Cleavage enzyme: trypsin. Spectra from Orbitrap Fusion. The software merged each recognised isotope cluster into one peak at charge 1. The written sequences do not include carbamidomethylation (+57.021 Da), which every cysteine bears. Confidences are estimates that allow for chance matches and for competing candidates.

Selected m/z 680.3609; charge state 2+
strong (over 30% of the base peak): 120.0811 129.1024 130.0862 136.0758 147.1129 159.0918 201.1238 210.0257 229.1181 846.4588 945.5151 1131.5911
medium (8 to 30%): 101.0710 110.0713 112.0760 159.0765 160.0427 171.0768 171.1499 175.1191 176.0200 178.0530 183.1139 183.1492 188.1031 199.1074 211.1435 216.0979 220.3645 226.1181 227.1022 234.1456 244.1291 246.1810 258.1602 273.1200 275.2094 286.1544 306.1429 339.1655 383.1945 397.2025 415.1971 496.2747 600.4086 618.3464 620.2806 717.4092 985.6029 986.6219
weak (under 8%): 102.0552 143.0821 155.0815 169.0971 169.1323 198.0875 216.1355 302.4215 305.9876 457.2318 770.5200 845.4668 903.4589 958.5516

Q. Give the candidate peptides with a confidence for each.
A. VEWVEVDLDKK (confidence 0.99)

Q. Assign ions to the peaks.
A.
E immonium 102.0552
y1-18 129.1024
y1-17 130.0862
y1 147.1129
W immonium 159.0918
a2 201.1238
b2 229.1181
y2 275.2094
b3 415.1971
internal EVDL 457.2318
y5 618.3464
y6 717.4092
y7 846.4588
y8 945.5151
y9 1131.5911

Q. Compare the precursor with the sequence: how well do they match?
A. theoretical_mz=680.3614; error=-0.7 ppm.

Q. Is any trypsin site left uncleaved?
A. Uncut after K10; total 1.

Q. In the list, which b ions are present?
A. b2 and b3.